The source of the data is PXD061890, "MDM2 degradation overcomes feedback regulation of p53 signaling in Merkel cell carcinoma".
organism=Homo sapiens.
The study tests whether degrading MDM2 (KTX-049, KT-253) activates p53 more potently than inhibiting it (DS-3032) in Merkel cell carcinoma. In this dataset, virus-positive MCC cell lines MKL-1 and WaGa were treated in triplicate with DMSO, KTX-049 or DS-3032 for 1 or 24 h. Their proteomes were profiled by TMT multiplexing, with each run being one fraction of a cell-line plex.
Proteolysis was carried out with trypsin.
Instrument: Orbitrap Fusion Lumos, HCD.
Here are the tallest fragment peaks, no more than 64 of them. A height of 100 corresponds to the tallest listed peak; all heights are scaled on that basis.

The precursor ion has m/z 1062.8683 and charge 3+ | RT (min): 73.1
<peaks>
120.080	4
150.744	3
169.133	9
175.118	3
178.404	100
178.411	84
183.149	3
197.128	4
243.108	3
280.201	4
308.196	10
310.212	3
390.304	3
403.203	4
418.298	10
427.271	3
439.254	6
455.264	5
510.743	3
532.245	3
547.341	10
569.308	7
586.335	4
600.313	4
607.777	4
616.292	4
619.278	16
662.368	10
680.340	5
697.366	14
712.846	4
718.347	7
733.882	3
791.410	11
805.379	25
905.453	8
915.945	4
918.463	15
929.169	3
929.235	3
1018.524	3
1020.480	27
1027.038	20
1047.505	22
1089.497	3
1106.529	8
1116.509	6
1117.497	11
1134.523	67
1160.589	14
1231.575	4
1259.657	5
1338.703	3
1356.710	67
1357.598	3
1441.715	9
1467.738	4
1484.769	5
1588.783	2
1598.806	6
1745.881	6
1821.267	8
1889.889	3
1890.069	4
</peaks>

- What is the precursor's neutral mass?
  3185.583 Da, found by subtracting 1.00728 from the m/z and multiplying the difference by 3.

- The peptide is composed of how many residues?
  Peptide length = 25 residues.

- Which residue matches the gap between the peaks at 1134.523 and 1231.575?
  The spacing comes out at 97.052. That corresponds to proline (P), residue mass 97.053.

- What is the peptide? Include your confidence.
  #1 (+304.21)-LEDENDNPPIFNQPVIELSVSENNR (confidence 0.99)

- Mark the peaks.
  - y1, 175.118
- y3, 403.203
- y4, 532.245
- y5, 619.278
- y6, 718.347
- y7, 805.379
- y8, 918.463
- y9, 1047.505
- y10, 1160.589
- y11, 1259.657
- y12, 1356.710
- y13, 1484.769
- y14, 1598.806
- y15, 1745.881
- y18²⁺, 1027.038
- b1, 418.298
- b2, 547.341
- b3, 662.368
- b4, 791.410
- b5, 905.453
- b6, 1020.480
- b7, 1134.523
- b8, 1231.575
- b10, 1441.715
- b11, 1588.783
- y12-H2O, 1338.703
- y13-NH3, 1467.738
- y13-H2O²⁺, 733.882
- y18-NH3²⁺, 1018.524
- b7-H2O, 1116.509
- b7-NH3, 1117.497
- a1, 390.304
- a7, 1106.529
- internal PV-CO, 169.133
- internal PV, 197.128
- internal NQ, 243.108
- internal PPI, 308.196
- internal PVI, 310.212
- internal PVIE, 439.254
- internal PPIF, 455.264
- internal PPIFN, 569.308
- internal PIFNQ, 600.313
- internal PPIFNQ, 697.366
- imm(F), 120.080

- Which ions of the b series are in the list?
  b1, b2, b3, b4, b5, b6, b7, b8, b10 and b11.